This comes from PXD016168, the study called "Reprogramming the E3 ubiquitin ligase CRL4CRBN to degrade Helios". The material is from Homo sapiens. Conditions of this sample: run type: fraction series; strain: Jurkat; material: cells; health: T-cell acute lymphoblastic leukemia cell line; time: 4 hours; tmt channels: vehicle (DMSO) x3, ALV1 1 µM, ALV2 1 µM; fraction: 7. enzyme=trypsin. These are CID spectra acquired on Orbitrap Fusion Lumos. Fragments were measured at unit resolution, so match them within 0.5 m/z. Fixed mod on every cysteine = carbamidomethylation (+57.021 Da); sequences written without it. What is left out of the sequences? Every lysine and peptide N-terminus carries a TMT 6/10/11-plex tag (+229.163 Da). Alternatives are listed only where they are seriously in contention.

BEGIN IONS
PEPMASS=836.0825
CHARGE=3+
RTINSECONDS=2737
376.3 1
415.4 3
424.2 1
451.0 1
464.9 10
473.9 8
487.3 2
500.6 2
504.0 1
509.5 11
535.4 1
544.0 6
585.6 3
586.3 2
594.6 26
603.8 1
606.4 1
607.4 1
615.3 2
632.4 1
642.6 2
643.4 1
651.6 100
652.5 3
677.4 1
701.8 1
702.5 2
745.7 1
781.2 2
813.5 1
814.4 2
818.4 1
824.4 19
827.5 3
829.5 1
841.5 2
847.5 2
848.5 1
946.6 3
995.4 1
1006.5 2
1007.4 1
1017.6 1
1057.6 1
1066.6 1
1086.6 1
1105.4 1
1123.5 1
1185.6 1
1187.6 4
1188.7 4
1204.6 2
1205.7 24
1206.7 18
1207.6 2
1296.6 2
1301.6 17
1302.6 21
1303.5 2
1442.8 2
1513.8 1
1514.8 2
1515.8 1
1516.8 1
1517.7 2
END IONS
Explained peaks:
651.6 → y12++
594.6 → y11-NH3++ or b10-H2O++
1205.7 → b10
1302.6 → b11
1206.7 → b10 13C
1301.6 → y12
509.5 → b8++
464.9 → b7-H2O++
473.9 → b7++
1188.7 → b10-NH3
1187.6 → b10-H2O
946.6 → b7
847.5 → b6
1303.5 → b11 13C
848.5 → b6 13C
Candidates, best first:
1. VTTTNTVASTPPTPTCEDAASR	probable, 90%
Chemical formula: C100[13C]4H173N28[15N]O40S
Monoisotopic mass: 2505.2220 Da
Intensity explained: 72%
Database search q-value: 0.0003
Protein match: DDB1- and CUL4-associated factor 5 (DCAF5, Q96JK2)
Organism: Homo sapiens
Precursor neutral mass: 2505.226 Da
Residues whose order the peaks leave open: V1-T6, S9-T10, P12-R22